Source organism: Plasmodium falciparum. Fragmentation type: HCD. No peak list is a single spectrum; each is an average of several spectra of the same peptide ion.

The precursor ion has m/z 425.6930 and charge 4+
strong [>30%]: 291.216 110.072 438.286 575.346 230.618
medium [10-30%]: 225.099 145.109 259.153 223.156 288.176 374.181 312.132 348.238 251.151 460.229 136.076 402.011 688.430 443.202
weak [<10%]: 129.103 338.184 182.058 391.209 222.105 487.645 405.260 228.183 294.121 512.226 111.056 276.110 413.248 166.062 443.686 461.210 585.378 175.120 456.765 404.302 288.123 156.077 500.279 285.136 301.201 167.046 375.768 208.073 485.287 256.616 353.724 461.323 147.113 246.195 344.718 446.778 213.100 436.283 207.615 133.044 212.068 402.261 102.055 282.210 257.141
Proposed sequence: [+144.1021]-NDS[+79.9663]C[+57.0215]SSHIHFK[+144.1021], likely, 65%; or [+144.1021]-NDSC[+57.0215]S[+79.9663]SHIHFK[+144.1021], long shot, 25%; or [+144.1021]-NDSC[+57.0215]SS[+79.9663]HIHFK[+144.1021], long shot, 5%
Explained peaks (first sequence): 110.072 is imm H; 133.044 is imm C(cam); 145.109 is whole tag; 223.156 is HI-CO internal; 225.099 is SH internal; 251.151 is HI internal; 257.141 is HF-CO internal; 259.153 is b1; 285.136 is HF internal; 288.176 is y3++; 291.216 is y1; 294.121 is SSH-H2O internal; 312.132 is SSH internal; 338.184 is SHI internal; 344.718 is y4++; 374.181 is b2; 413.248 is y5++; 438.286 is y2; 443.202 is b3-H3PO4; 456.765 is y6++; 500.279 is y7++; 575.346 is y3; 688.430 is y4